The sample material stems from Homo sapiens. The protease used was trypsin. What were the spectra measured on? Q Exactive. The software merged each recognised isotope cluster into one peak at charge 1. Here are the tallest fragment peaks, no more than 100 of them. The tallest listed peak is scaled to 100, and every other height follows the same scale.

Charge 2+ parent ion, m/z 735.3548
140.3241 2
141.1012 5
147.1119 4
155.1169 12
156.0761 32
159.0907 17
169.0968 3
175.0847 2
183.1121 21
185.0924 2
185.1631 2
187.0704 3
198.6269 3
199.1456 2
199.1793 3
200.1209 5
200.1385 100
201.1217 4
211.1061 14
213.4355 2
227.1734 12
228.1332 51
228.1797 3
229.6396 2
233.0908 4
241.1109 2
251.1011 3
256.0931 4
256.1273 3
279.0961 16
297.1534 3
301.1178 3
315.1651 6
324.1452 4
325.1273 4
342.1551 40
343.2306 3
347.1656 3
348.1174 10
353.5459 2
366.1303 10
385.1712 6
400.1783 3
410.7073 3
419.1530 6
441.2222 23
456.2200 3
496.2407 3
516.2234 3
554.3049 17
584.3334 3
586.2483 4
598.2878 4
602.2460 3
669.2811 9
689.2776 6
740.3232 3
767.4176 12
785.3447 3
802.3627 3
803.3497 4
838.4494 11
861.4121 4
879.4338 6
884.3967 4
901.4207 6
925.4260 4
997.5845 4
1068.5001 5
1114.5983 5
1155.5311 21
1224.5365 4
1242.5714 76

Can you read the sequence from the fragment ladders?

The precursor m/z of 735.3548 at charge 2+ translates to a neutral mass of 1468.695 Da.

y series, reading in from the C-terminus, initial value water plus a proton (19.018):
y1 156.0761: +137.0583 = H
y2 342.1551: +186.0790 = W
y3 441.2222: +99.0671 = V
y4 554.3049: +113.0827 = L/I
y6 767.4176: +213.1127 = tentatively G + R, or N + V, order unknown
y7 838.4494: +71.0318 = A
y9 1068.5001: +230.0507 = perhaps D + D
y10 1155.5311: +87.0310 = S
y11 1242.5714: +87.0403 = S
Whole peptide (MH+) minus the last y ion: 227.13 = tentatively A + R, or L/I + N, or Q + V, order unknown

b ladder as read from the N-terminus, with a proton (1.007) as the base:
b2 228.1332: +227.1259 = tentatively A + R, or L/I + N, or Q + V, order unknown
b3 315.1651: +87.0319 = S

Together the steps give [227.1259]SS[230.0507]A[213.1127]LVWH, with each open stretch written as its mass. L is written for L/I.

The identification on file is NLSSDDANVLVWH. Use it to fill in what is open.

The gap of 227.1259 is NL, calculated 227.127.
The gap of 230.0507 is DD, calculated 230.054.
The gap of 213.1127 is NV, calculated 213.111.
Peptide mass: 1468.695 Da (calculated).

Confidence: 99%
Fragment ions:
200.1385,a2
1242.5714,y11
228.1332,b2
342.1551,y2
156.0761,y1
441.2222,y3
183.1121,internal LS-H2O
1155.5311,y10
554.3049,y4
159.0907,W immonium
211.1061,b2-NH3
767.4176,y6
838.4494,y7
315.1651,b3
385.1712,b4-NH3
1068.5001,y9
324.1452,y2-H2O
201.1217,internal LS
297.1534,b3-H2O
187.0704,internal DA
400.1783,internal DANV